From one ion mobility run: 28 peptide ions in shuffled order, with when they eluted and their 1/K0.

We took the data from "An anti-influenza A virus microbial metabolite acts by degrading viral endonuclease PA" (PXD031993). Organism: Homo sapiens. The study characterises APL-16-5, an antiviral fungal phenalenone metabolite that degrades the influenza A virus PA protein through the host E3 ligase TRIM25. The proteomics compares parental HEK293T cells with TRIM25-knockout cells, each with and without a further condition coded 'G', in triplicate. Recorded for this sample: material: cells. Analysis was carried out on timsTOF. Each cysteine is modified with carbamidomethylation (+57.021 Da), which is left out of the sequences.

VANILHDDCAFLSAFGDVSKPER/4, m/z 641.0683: 69.5 min, 1/K0 0.957
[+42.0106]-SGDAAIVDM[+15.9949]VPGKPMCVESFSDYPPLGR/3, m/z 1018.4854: 72.6 min, 1/K0 1.072
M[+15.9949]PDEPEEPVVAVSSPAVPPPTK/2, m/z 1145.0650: 48.4 min, 1/K0 1.246
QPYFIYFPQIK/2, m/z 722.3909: 78.9 min, 1/K0 1.027
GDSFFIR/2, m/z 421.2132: 48.2 min, 1/K0 0.780
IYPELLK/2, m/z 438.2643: 43.9 min, 1/K0 0.871
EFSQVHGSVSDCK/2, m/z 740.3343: 12.1 min, 1/K0 0.999
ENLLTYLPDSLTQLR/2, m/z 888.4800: 84.0 min, 1/K0 1.130
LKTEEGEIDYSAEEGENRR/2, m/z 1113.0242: 19.6 min, 1/K0 1.220
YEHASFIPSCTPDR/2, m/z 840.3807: 32.4 min, 1/K0 1.046
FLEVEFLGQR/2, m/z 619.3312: 67.0 min, 1/K0 0.906
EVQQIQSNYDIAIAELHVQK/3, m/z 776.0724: 59.5 min, 1/K0 1.029
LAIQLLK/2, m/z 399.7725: 51.7 min, 1/K0 0.776
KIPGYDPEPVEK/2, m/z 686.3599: 24.0 min, 1/K0 0.981
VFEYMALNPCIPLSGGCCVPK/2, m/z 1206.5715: 78.1 min, 1/K0 1.284
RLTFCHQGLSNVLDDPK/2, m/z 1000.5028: 40.4 min, 1/K0 1.229
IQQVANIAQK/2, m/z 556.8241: 19.2 min, 1/K0 0.887
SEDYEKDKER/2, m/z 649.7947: 6.6 min, 1/K0 0.935
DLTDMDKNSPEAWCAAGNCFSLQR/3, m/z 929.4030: 63.0 min, 1/K0 0.984
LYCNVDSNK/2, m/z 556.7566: 11.6 min, 1/K0 0.887
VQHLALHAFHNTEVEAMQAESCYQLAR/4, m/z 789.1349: 49.3 min, 1/K0 1.024
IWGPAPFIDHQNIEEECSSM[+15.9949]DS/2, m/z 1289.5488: 65.2 min, 1/K0 1.308
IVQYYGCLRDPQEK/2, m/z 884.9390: 31.5 min, 1/K0 1.137
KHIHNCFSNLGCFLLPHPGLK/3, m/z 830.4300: 53.0 min, 1/K0 1.064
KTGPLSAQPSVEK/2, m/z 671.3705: 14.0 min, 1/K0 0.966
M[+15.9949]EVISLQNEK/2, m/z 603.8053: 26.7 min, 1/K0 0.909
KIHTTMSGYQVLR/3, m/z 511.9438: 23.7 min, 1/K0 0.823
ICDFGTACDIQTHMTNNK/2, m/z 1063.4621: 37.7 min, 1/K0 1.217